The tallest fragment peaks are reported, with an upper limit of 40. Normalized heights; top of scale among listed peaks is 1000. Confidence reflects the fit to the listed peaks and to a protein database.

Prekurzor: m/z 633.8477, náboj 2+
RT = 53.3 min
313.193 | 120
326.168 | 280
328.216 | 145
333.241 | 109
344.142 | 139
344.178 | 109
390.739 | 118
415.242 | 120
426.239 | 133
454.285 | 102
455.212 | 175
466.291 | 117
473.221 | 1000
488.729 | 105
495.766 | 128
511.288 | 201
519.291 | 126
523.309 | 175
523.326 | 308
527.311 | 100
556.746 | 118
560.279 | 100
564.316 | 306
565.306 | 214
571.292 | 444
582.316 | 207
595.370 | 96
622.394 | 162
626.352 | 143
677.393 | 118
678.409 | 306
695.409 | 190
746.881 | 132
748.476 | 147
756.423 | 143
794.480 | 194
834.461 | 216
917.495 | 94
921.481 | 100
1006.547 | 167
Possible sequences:
#1 TAPAVAALVPDLE, probability 80%
Marked peaks:
y_4: 473.22
y_7 +ALV: 756.42
b_6: 511.29
b_7 +A: 582.32
b_8 +L: 695.41
b_9 +V: 794.48
b_11 +PD: 1006.55
y_4-H2O: 455.21
b_7-H2O: 564.32
b_8-H2O: 677.39
int. PAVAAL: 523.33

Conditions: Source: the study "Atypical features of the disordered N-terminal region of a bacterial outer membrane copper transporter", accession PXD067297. This one is from Caulobacter vibrioides NA1000. Sample details: strain: NA1000; medium: PYE. The sample was digested using trypsin. The instrument was timsTOF Pro.